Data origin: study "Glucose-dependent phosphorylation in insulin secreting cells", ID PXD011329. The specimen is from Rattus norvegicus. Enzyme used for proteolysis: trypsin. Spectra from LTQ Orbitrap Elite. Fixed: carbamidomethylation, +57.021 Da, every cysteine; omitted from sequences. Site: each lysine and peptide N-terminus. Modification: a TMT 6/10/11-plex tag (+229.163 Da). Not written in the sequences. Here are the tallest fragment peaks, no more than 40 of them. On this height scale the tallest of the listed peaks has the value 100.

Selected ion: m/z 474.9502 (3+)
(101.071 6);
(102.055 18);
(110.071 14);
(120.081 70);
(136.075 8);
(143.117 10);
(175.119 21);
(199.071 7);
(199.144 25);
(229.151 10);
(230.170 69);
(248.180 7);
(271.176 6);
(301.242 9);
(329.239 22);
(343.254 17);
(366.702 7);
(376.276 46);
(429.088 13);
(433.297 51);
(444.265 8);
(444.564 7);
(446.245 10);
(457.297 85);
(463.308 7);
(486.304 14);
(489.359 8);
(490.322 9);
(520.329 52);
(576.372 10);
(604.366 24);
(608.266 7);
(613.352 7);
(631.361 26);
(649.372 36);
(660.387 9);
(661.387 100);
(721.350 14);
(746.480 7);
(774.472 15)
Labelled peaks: y(1) at 376.276 | y(2) at 433.297 | y(3) at 520.329 | y(4) at 649.372 | b(1) at 329.239 | b(2) at 457.297 | b(3) at 604.366 | b(4) at 661.387 | b(5) at 774.472 | y(4)-H2O at 631.361 | a(1) at 301.242 | a(3) at 576.372 | a(5) at 746.480 | imm(Q) at 101.071 | imm(E) at 102.055 | imm(F) at 120.081 | whole tag at 230.170
Top hit: VQFGIESGK [secure]
Mods: only the fixed ones
Formula: C59[13C]8H109N13[15N]2O18
Explained intensity: 72%
Cleavages seen: 8 of 8
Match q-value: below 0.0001
Protein match: Pyruvate kinase PKLR (Pklr, P12928)
Location: 533-541
Precursor neutral mass: 1421.829 Da
Residues the ladder does not order: none